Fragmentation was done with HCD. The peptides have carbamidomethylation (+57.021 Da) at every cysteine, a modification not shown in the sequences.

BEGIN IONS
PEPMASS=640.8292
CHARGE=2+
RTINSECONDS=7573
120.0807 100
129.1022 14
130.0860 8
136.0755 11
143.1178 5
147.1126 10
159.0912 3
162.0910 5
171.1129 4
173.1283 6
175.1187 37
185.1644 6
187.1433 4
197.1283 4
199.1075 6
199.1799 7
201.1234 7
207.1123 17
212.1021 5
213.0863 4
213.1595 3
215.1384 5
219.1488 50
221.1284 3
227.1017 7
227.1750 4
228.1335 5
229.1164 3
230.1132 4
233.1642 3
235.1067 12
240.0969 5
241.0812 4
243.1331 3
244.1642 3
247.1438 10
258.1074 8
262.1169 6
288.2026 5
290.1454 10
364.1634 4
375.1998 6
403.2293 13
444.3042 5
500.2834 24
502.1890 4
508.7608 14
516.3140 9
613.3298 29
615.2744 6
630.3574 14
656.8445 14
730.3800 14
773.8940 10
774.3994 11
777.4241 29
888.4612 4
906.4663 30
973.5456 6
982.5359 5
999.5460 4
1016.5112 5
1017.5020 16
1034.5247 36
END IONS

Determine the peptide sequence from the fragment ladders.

Converting the precursor at m/z 640.8292 (2+) to neutral mass gives 1279.644 Da.

The y-ion series, read from the C-terminus, with a start of 19.018 (water plus a proton):
y1 175.1187: +156.1009 = R
y2 290.1454: +115.0267 = D
y3 403.2293: +113.0839 = L/I
y4 516.3140: +113.0847 = L/I
y5 630.3574: +114.0434 = N
y6 777.4241: +147.0667 = F
y7 906.4663: +129.0422 = E
y8 1034.5247: +128.0584 = Q
From the final y ion to the whole peptide (MH+): 246.13 = a gap that could be F + V

b series, N-terminal residue first, counted from a proton (1.007):
b2 247.1438: +246.1365 = a gap that could be F + V
b3 375.1998: +128.0560 = Q

What the steps support is [gap 246.1365]QEFNLLDR; they leave the rest open. Any L could be I.

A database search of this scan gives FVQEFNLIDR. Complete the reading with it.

246.1365: FV, 246.137 by calculation
Whole peptide: calculated 1279.656 Da, measured 1279.644.

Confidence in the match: 90%
Identified fragments:
ion	m/z
y1	175.1187
y2	290.1454
y3	403.2293
y4	516.3140
y5	630.3574
y6	777.4241
y7	906.4663
y8	1034.5247
b2	247.1438
b3	375.1998
y5-NH3	613.3298
y7-H2O	888.4612
y8-H2O	1016.5112
y8-NH3	1017.5020
y8-H2O++	508.7608
a2	219.1488
int(LI-CO)	199.1799
int(ID-CO)	201.1234
int(LI)	227.1750
int(VQ)	228.1335
int(ID)	229.1164
int(QE-CO)	230.1132
int(QE-H2O)	240.0969
int(QE)	258.1074
int(FN)	262.1169
Imm-F	120.0807